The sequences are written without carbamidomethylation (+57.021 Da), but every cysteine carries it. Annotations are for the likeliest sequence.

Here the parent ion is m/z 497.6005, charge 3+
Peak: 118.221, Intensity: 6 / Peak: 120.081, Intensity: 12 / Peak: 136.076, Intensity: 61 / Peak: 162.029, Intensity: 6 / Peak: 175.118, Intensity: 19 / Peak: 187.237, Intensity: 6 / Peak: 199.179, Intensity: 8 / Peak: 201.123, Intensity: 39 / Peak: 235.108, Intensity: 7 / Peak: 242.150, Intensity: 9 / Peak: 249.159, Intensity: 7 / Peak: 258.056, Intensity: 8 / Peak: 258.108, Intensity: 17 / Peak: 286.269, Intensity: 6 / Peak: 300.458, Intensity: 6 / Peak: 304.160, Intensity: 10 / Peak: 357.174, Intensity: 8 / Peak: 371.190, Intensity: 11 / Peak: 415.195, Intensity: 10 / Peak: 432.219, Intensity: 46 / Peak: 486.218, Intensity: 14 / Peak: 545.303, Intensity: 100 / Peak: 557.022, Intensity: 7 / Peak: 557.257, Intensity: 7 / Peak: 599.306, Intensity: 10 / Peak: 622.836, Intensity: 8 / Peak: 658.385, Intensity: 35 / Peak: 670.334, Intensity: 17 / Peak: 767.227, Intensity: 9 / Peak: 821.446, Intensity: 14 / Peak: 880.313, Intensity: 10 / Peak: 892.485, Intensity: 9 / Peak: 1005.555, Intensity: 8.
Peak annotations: y1 at 175.118 | y2 at 304.160 | y3 at 432.219 | y4 at 545.303 | y5 at 658.385 | y6 at 821.446 | y7 at 892.485 | y8 at 1005.555 | b3 at 357.174 | b4 at 486.218 | b5 at 599.306 | b6 at 670.334 | y3-NH3 at 415.195 | y10-H2O++ at 622.836 | a2 at 201.123 | int AY at 235.108 | int LQ at 242.150 | int QE at 258.108 | int LQE at 371.190 | immonium Y at 136.076
Top hit: DLQEIAYILQER - secure, 99%
Mods: none; Chemical formula: C66H107N17O22; Monoisotopic mass: 1489.7777 Da; Matched intensity: 82%; Observed mass: 1489.780 Da

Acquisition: This one is from Bacillus atrophaeus ATCC 9372. Proteolysis was carried out with trypsin. What were the spectra measured on? Q Exactive HF.